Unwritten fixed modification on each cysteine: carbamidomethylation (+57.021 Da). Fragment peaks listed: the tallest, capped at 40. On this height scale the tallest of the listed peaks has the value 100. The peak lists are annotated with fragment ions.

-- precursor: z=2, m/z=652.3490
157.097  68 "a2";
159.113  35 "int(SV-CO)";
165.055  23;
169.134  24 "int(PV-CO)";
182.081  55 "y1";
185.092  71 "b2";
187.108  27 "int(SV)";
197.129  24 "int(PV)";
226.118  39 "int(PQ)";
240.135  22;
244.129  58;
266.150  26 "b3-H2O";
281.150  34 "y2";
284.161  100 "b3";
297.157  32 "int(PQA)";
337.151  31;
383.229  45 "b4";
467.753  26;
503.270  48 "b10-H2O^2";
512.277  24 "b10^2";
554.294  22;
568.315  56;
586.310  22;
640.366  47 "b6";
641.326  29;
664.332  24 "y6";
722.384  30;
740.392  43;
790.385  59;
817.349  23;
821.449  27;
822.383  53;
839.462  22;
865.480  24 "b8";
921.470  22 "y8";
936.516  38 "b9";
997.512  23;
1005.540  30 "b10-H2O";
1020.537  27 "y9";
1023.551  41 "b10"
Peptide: SPVVKEPQASVY
Certainty: firm, 99%
Molecular formula: C59H94N14O19; Monoisotopic mass: 1302.6820 Da; Share of listed intensity explained: 61%; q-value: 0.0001; From protein: Interleukin-3 receptor class 2 subunit beta (Csf2rb2, P26954); Position in protein: 294-305; Protein's organism: Mus musculus

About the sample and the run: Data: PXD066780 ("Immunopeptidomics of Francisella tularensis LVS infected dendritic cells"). The peptides under study were measured in the absence of a protease digestion step. Instrument used: Q Exactive.